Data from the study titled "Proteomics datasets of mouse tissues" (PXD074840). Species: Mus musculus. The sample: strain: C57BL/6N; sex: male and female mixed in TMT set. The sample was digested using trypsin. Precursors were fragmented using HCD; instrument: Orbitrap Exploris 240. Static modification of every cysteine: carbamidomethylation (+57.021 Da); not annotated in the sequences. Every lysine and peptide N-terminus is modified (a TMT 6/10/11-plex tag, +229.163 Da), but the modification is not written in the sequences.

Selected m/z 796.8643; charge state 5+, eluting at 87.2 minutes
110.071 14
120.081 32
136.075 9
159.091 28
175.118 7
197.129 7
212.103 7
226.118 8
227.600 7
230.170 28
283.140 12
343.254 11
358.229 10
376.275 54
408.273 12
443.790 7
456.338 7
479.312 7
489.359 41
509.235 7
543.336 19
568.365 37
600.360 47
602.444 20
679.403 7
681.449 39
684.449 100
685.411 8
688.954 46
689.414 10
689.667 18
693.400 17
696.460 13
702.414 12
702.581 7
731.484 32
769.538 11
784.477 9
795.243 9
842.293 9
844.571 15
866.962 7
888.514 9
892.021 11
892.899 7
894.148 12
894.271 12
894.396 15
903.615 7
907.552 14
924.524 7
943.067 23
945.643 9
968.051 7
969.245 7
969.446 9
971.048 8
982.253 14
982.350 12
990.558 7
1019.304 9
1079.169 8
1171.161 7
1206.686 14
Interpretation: GAPIIPVAAKPGGPEAPETEAPQGISELIELLK (very likely)
Mods: only the fixed ones; Molecular formula: C173[13C]12H306N39[15N]3O53; Protein: Selenocysteine-specific elongation factor (Eefsec, Q9JHW4); Protein positions: 164-196; Measured neutral mass: 3979.285 Da; Order taken from the database: G1-A2, P3-I4, P6-K10, P11-E15, P17-E20, P22-L28
Peaks accounted for: {"y1": 376.275, "b10(2+)": 688.954, "y2": 489.359, "b5": 681.449, "b4": 568.365, "y4": 731.484, "cleaved tag": 230.170, "b16(2+)": 943.067, "y3": 602.444, "y5": 844.571, "b21(2+)": 1206.686, "b15(2+)": 907.552, "int. PVAAK": 696.460, "int. PQG": 283.140, "b2": 358.229, "b20(2+)": 1171.161, "int. PGG": 212.103, "int. PGGPEA": 509.235}